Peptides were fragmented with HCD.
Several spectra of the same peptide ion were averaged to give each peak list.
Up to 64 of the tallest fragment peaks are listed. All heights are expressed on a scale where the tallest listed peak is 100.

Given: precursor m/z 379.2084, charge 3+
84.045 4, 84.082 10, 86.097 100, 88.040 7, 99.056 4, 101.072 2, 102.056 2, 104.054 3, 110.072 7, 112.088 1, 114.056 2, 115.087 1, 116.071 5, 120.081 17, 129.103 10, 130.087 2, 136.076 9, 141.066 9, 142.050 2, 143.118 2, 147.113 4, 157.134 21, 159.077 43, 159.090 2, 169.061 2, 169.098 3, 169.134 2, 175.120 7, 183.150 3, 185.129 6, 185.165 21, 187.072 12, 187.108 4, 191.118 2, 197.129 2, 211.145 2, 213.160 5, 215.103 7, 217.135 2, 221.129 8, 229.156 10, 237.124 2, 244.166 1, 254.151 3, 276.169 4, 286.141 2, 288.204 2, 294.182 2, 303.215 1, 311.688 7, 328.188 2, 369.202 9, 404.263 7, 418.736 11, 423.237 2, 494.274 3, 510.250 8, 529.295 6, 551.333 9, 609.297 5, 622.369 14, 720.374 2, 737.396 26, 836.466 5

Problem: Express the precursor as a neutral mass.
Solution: It is 1134.603 Da, since (m/z − 1.00728) × 3 gives that value.

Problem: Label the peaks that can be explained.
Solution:
L/I immonium	86.097
a2+	159.077
y6+	737.396
IV-CO internal	185.165
AI-CO internal	157.134
F immonium	120.081
y5+	622.369
b2+	187.072
y7++	418.736
y1-H2O+	129.103
K-NH3 immonium	84.082
y4+	551.333
y6++	369.202
VD internal	215.103
y3+	404.263
a1+	88.040
y5++	311.688
AI internal	185.129
y7+	836.466
IV internal	213.160
VD-CO internal	187.108
y4++	276.169
y1+	147.113
y1-NH3+	130.087
IVD internal	328.188
b2-H2O+	169.061
VDA internal	286.141
y6-NH3+	720.374
y2+	303.215
R-NH3 immonium	112.088

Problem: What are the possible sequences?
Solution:
1. DAIVDAFTRK - secure

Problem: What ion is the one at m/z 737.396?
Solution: At m/z 737.396 the ion is y6+, which denotes the last 6 residues (DAFTRK), charge 1+.